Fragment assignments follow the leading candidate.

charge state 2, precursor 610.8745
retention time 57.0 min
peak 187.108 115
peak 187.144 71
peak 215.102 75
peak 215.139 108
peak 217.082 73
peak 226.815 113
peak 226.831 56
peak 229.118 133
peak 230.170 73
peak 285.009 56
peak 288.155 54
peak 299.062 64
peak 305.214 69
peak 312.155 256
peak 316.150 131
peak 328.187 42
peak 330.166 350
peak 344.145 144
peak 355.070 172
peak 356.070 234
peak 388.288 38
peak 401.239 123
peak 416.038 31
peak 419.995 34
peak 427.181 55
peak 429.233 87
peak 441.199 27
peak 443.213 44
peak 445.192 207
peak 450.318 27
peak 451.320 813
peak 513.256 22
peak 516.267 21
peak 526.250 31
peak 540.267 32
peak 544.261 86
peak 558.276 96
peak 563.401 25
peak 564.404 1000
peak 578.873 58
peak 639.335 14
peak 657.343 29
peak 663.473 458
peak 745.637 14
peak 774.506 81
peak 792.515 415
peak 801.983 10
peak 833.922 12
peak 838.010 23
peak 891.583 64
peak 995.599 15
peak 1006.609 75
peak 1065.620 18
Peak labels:
mz,ion
564.404,y2
451.320,y1
663.473,y3
792.515,y4
330.166,b3
312.155,b3-H2O
445.192,int. TDVE
344.145,int. DVE
229.118,int. VE
316.150,int. TDV
401.239,a4
187.108,int. DV-CO
215.139,b2
558.276,b5
429.233,b4
774.506,y4-H2O
215.102,int. DV
1006.609,y6
217.082,int. TD
187.144,a2
305.214,cleaved tag
891.583,y5
443.213,int. DVEV
328.187,int. VEV
540.267,b5-H2O
657.343,b6
639.335,b6-H2O
Proposed peptide: ITDVEVLK(tmtpro)
Confidence: 99%
Modifications: a TMTpro tag on K8
Formula: C49[13C]7H98N10[15N]2O17
Calculated mass: 1219.7348 Da
Error: -0.3 ppm
Matched intensity: 79%
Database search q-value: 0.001
Order not fixed by the main ion series: I1-T2

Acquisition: Proteolytic enzyme: trypsin. Data acquired on Orbitrap Fusion Lumos.